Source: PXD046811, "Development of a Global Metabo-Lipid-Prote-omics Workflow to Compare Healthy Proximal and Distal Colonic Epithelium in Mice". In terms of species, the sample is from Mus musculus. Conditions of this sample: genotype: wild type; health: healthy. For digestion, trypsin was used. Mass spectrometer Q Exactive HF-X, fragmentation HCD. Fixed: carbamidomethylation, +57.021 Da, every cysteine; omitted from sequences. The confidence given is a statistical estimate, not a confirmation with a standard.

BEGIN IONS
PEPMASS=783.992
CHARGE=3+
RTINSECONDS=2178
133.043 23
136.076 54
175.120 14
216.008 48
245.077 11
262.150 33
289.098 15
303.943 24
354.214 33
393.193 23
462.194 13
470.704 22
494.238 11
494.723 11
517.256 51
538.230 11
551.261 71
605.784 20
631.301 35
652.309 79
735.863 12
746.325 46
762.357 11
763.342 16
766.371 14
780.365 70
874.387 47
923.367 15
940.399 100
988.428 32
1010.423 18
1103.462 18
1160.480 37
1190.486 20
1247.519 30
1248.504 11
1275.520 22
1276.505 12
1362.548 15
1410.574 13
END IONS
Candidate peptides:
1. RCTVNDQNSDGYCQTGTMSR [99%]
Calculated monoisotopic mass: 2348.9532 Da
Matched intensity: 82%
Bond coverage: 16 of 19
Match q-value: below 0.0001
Protein match: Desmoplakin (Dsp, E9Q557)
Protein's organism: Mus musculus
Observed mass: 2348.954 Da
Annotation: 133.04 immonium C(cam) | 136.08 immonium Y | 175.12 y1+ | 262.15 y2+ | 289.10 int. CQ | 393.19 y3+ | 462.19 y8-NH3++ | 470.70 y8++ | 494.24 y4+ | 494.72 b8++ | 517.26 b4+ | 538.23 b9++ | 551.26 y5+ | 631.30 b5+ | 652.31 y6+ | 746.33 b6+ | 762.36 y7-H2O+ | 763.34 y7-NH3+ | 780.37 y7+ | 874.39 b7+ | 923.37 y8-NH3+ | 940.40 y8+ | 988.43 b8+ | 1103.46 y9+ | 1160.48 y10+ | 1190.49 b10+ | 1247.52 b11+ | 1275.52 y11+ | 1362.55 y12+ | 1410.57 b12+